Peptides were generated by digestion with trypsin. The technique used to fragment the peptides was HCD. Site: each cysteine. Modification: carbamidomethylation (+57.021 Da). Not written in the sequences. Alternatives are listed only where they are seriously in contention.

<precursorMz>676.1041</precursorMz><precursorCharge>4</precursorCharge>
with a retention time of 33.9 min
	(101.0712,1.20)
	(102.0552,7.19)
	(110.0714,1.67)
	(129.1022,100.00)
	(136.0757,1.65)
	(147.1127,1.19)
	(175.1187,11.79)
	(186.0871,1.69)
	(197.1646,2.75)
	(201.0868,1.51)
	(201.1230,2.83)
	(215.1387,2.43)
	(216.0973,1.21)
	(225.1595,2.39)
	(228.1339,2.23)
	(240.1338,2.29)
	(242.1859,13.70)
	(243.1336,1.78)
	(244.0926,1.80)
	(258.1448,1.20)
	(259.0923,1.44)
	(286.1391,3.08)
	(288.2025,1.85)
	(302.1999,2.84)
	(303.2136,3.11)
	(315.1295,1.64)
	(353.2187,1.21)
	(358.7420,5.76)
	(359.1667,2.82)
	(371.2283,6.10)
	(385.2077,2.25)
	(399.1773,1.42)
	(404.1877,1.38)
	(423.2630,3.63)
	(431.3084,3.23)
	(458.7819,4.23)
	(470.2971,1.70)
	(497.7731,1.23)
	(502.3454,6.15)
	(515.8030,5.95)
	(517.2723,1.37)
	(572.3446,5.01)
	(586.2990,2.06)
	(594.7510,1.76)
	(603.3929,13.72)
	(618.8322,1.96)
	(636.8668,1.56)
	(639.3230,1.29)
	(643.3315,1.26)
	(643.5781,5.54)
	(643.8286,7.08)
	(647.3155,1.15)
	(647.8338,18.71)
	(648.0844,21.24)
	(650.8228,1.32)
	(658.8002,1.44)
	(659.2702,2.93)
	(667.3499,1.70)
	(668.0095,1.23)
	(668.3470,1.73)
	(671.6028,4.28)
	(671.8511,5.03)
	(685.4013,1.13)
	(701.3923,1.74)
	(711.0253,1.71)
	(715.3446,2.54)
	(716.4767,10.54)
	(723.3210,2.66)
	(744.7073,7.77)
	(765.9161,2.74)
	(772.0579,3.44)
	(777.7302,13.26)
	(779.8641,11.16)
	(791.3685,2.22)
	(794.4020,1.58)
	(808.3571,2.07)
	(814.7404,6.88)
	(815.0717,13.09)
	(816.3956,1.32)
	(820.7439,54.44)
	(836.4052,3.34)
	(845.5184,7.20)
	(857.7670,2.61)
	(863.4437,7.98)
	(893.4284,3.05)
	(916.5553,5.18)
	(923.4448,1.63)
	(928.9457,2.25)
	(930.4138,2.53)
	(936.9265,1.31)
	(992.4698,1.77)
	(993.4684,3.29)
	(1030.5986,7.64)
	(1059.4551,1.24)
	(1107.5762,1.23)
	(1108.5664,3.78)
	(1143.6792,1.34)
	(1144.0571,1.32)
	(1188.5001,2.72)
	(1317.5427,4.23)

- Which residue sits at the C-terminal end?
  The residue is arginine (R).

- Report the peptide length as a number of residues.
  23 amino acid residues.

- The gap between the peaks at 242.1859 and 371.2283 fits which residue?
  gap=129.0424; residue=glutamate (E); residue mass=129.0426

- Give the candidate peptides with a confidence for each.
  1) IKEVTERAEDEEEINAELTAKKR [firm]

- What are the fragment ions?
  - 175.1187: y1
- 303.2136: y2
- 431.3084: y3
- 502.3454: y4
- 603.3929: y5
- 302.1999: y5++
- 716.4767: y6
- 358.7420: y6++
- 845.5184: y7
- 423.2630: y7++
- 916.5553: y8
- 458.7819: y8++
- 1030.5986: y9
- 515.8030: y9++
- 1143.6792: y10
- 572.3446: y10++
- 636.8668: y11++
- 701.3923: y12++
- 765.9161: y13++
- 668.0095: y17+++
- 711.0253: y18+++
- 744.7073: y19+++
- 777.7302: y20+++
- 820.7439: y21+++
- 863.4437: y22+++
- 647.8338: y22++++
- 242.1859: b2
- 371.2283: b3
- 470.2971: b4
- 586.2990: b10++
- 650.8228: b11++
- 715.3446: b12++
- 779.8641: b13++
- 836.4052: b14++
- 893.4284: b15++
- 928.9457: b16++
- 993.4684: b17++
- 225.1595: b2-NH3
- 353.2187: b3-H2O
- 671.6028: precursor-H2O++++
- 671.8511: precursor-NH3++++
- 186.0871: internal-NA
- 201.0868: internal-AE
- 201.1230: internal-VT
- 215.1387: internal-LT
- 228.1339: internal-IN
- 240.1338: internal-KE-H2O
- 243.1336: internal-EI
- 258.1448: internal-KE
- 259.0923: internal-EE
- 315.1295: internal-NAE
- 102.0552: immonium E
- 648.0844: y22++++ M+1
- 668.3470: y17+++ M+1